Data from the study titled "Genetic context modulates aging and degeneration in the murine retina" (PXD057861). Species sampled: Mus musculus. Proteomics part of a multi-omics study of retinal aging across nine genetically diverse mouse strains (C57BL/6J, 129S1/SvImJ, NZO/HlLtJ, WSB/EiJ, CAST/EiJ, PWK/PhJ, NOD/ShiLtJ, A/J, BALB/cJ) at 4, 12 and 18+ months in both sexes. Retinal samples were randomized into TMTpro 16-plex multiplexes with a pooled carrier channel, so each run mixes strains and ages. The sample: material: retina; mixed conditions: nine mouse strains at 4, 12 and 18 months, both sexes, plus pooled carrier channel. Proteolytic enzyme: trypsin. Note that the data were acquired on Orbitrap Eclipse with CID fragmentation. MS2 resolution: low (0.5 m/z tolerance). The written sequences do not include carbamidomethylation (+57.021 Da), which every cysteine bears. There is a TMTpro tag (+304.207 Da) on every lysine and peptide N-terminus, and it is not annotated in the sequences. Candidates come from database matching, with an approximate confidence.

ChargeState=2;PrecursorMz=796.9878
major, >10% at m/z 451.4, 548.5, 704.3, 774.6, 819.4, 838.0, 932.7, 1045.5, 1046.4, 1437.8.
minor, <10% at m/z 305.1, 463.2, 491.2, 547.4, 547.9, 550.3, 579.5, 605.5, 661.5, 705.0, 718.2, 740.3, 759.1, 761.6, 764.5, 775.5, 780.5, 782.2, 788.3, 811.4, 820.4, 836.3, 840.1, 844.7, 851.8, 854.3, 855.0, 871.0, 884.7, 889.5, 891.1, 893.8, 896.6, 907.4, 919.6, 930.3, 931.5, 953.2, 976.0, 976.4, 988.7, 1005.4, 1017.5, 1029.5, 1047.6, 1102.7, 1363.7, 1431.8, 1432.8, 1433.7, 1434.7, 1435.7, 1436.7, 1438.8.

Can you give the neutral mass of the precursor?
It is 1591.961 Da, since (m/z − 1.00728) × 2 gives that value.

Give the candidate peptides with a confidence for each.
1) WNVDLIPK 99%

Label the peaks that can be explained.
y1 (451.4); y2 (548.5); y3 (661.5); y4 (774.6); y5 (889.5); y6 (988.7); y7 (1102.7); b1 (491.2); b2 (605.5); b3 (704.3); b4 (819.4); b5 (932.7); b6 (1045.5); a1 (463.2); y4 iso1 (775.5); b4 iso1 (820.4); b6 iso1 (1046.4)